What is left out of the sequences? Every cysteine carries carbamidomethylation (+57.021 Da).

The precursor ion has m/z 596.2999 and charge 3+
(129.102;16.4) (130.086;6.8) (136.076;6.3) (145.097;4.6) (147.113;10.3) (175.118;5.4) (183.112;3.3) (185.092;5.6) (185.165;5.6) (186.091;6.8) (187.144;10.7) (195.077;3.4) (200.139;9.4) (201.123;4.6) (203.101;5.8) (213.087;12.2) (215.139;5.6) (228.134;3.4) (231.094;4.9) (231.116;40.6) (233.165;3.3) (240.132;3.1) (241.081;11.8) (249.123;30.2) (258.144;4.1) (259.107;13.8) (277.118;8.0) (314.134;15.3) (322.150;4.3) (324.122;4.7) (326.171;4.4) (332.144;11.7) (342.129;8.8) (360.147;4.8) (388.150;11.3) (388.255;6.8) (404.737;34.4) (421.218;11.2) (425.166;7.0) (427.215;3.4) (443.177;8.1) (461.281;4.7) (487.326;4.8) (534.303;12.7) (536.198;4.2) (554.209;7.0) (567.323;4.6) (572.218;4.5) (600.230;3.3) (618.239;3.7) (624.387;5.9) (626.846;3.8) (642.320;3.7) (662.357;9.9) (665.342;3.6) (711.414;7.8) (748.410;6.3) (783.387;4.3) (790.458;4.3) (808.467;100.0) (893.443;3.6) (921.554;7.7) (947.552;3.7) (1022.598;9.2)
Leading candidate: EFEETETIPSHVLQK (99%)
Monoisotopic mass: 1785.8785 Da | Precursor mass error: -0.3 ppm | Bonds covered: 10 of 14 | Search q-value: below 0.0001 | Protein match: Acyl-CoA dehydrogenase family member 9, mitochondrial (A0A7M7QD09) | Location: 103-117 | Precursor neutral mass: 1785.878 Da | Stretches of unproven order: E1-F2, T5-E6, L13-Q14
Assignments: 129.102 [y1-H2O] | 130.086 [y1-NH3] | 147.113 [y1] | 185.092 [PS internal] | 187.144 [TI-CO internal] | 215.139 [TI internal] | 249.123 [a2] | 258.144 [y2-NH3] | 259.107 [b2-H2O] | 277.118 [b2] | 314.134 [TET-H2O internal] | 322.150 [PSH internal] | 332.144 [TET internal] | 388.150 [b3-H2O] | 388.255 [y3] | 404.737 [y7(2+)] | 421.218 [PSHV internal] | 461.281 [y8(2+)] | 487.326 [y4] | 534.303 [PSHVL internal] | 567.323 [y10-H2O(2+)] | 618.239 [b5-H2O] | 624.387 [y5] | 626.846 [y11(2+)] | 662.357 [PSHVLQ internal] | 711.414 [y6] | 790.458 [y7-H2O] | 808.467 [y7] | 921.554 [y8] | 1022.598 [y9]

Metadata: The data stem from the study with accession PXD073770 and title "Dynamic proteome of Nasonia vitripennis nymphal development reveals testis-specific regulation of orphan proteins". The sample material stems from Nasonia vitripennis. The proteins underwent trypsin digestion. The experiment used Q Exactive HF as its mass spectrometer.